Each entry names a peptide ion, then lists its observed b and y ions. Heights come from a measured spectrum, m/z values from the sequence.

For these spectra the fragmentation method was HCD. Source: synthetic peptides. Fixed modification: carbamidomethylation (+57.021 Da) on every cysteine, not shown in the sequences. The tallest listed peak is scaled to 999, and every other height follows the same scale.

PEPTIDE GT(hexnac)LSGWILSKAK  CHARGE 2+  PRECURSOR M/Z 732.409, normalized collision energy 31
147.1128 120 y1
218.1499 140 y2
346.2449 160 y3
433.2769 589 y4
451.7766 40 y8^2
495.2926 390 y9^2
546.3610 789 y5
551.8346 649 y10^2
659.4450 579 y6
845.5244 280 y7
902.5458 649 y8
989.5778 999 y9
1102.6619 260 y10

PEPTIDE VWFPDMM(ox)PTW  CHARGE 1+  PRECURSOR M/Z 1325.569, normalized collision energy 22
403.1976 50 y3
433.2234 20 b3
550.2330 190 y4
681.2735 40 y5
776.3436 100 b6
893.3532 999 y7
923.3790 889 b7
1020.4318 20 b8
1040.4216 519 y8
1121.4795 140 b9
1226.5009 20 y9

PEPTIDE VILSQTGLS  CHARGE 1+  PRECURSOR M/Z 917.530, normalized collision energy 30
213.1598 999 b2
326.2438 480 b3
377.2031 180 y4
413.2758 320 b4
505.2617 280 y5
541.3344 270 b5
592.2937 240 y6
642.3821 150 b6
699.4036 260 b7
705.3777 609 y7
812.4876 190 b8

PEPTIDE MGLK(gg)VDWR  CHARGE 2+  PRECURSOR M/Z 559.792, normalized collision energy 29
175.1190 100 y1
189.0692 150 b2
302.1533 60 b3
361.1983 999 y2
409.2194 160 y5^2
465.7614 180 y6^2
476.2252 220 y3
494.2722 140 y7^2
544.2912 130 b4
575.2936 420 y4
643.3596 60 b5
758.3865 130 b6
817.4315 370 y5
930.5156 110 y6
987.5370 290 y7

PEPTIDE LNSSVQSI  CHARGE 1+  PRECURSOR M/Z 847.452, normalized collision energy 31
132.1019 170 y1
219.1339 70 y2
228.1343 999 b2
315.1663 579 b3
347.1925 310 y3
402.1983 310 b4
501.2667 220 b5
629.3253 120 b6
716.3574 80 b7

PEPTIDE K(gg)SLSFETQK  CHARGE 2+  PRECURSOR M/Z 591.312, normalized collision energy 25
147.1128 180 y1
275.1714 120 y2
330.1772 320 b2
376.2191 270 y3
443.2613 390 b3
454.2296 20 b7^2
505.2617 200 y4
530.2933 110 b4
652.3301 270 y5
677.3617 110 b5
739.3621 739 y6
806.4043 220 b6
852.4462 999 y7
907.4520 120 b7
939.4782 539 y8
1035.5105 170 b8

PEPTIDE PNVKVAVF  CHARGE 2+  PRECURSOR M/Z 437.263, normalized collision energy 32
166.0863 999 y1
212.1030 619 b2
265.1547 160 y2
269.6710 40 b5^2
282.1812 20 y5^2
311.1714 350 b3
354.7238 60 b7^2
439.2664 190 b4
538.3348 210 b5
563.3552 130 y5
609.3719 500 b6
662.4236 80 y6
708.4403 170 b7
776.4665 80 y7

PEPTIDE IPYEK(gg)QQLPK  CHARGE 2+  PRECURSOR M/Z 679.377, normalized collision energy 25
147.1128 10 y1
211.1441 50 b2
244.1656 240 y2
357.2496 20 y3
374.2074 20 b3
485.3082 10 y4
503.2500 20 b4
574.3090 90 y8^2
606.3246 10 b9^2
613.3668 30 y5
622.8353 999 y9^2
745.3879 20 b5
855.5047 50 y6
873.4465 10 b6
984.5472 70 y7
1001.5051 80 b7
1114.5891 190 b8
1147.6106 140 y8
1244.6633 40 y9